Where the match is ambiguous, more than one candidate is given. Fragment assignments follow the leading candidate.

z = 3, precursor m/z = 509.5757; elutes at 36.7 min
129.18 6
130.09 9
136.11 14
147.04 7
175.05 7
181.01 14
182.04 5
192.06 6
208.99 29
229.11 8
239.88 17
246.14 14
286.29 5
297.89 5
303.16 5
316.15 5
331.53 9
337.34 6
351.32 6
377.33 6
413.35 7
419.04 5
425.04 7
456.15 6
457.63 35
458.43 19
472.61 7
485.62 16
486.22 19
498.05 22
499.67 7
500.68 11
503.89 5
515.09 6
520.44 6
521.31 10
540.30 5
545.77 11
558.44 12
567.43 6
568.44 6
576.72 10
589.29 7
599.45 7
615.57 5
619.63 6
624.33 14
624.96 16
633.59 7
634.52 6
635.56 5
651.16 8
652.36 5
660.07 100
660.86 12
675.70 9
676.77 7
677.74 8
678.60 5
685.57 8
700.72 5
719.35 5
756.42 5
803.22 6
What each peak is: 175.05 is y1, 239.88 is y3++, 756.42 is y5, 457.63 is y7++, 624.33 is y10++, 660.07 is y11++, 208.99 is b2, 498.05 is b5, 181.01 is a2, 136.11 is imm(Y)
Rank 1: AHAAFDASYDFRR
Chance of being right: 99%
PTMs: none | Formula: C68H95N21O20 | Theoretical neutral mass: 1525.7062 Da | Cleavages seen: 7 of 12 | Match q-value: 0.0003 | Protein match: Protein-export membrane protein SecF (secF, A0A1S1PA29) | Organism: Methylorubrum extorquens | Precursor neutral mass: 1525.705 Da | Stretches of unproven order: A1-H2, A4-F5, A7-S8, Y9-D10, F11-R12

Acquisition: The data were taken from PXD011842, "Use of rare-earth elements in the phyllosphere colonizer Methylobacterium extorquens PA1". Organism: Methylorubrum extorquens PA1. Conditions of this sample: strain: PA1; material: bacterial cells. The peptides come from proteins digested with trypsin. Note that the data were acquired on Orbitrap Fusion with HCD fragmentation. Low-resolution MS/MS; allow 0.5 m/z on fragment masses.